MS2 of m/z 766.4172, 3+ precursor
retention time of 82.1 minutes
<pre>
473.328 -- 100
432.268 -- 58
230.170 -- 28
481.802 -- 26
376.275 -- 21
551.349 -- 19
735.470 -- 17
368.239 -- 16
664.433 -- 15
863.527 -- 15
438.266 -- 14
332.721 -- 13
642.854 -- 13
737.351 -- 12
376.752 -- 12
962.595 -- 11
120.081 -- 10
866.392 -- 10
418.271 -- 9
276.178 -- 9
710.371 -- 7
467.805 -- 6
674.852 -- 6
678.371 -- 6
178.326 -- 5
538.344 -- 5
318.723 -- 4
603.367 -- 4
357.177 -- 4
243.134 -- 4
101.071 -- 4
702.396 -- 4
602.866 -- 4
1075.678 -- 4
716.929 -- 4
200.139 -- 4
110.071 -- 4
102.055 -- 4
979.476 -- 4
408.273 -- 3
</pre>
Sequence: (tmt)-AHLLAQVIENLEC(mmts)DPK(tmt) [0.99]
Modified residues: a TMT 6/10/11-plex tag on the N-terminus, methylthio (MMTS) blocking on C13 and a TMT 6/10/11-plex tag on K16
Chemical formula: C95[13C]8H171N23[15N]2O29S2
Precursor mass error: -1.2 ppm
Intensity explained: 82%
Bond coverage: 13 of 15
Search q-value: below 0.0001
From protein: m7GpppX diphosphatase (Dcps, Q9DAR7)
Organism: Mus musculus
Neutral mass: 2296.230 Da
Fragment ions:
m/z 101.071: imm Q
m/z 102.055: imm E
m/z 110.071: imm H
m/z 230.170: intact tag
m/z 243.134: internal IE
m/z 276.178: b(3)^2+
m/z 332.721: b(4)^2+
m/z 357.177: internal IEN
m/z 368.239: b(5)^2+
m/z 376.275: y(1)
m/z 432.268: b(6)^2+
m/z 438.266: b(2)
m/z 473.328: y(2)
m/z 481.802: b(7)^2+
m/z 538.344: b(8)^2+
m/z 551.349: b(3)
m/z 602.866: b(9)^2+
m/z 603.367: b(9)^2+ iso1
m/z 664.433: b(4)
m/z 735.470: b(5)
m/z 737.351: y(4)
m/z 863.527: b(6)
m/z 866.392: y(5)
m/z 962.595: b(7)
m/z 979.476: y(6)
m/z 1075.678: b(8)

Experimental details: Species of origin: Mus musculus. Tissue proteins extracted, trypsin digested, TMT 10-plex labeled and pooled; acetyl-lysine immunoaffinity enrichment, then TiO2 phosphopeptide enrichment of flow-through; 2D nanoLC-MS/MS on Dionex UltiMate 3000 with Orbitrap Fusion Lumos, MS2 quantification. Digestion protease: trypsin. MS used: Orbitrap Fusion Lumos.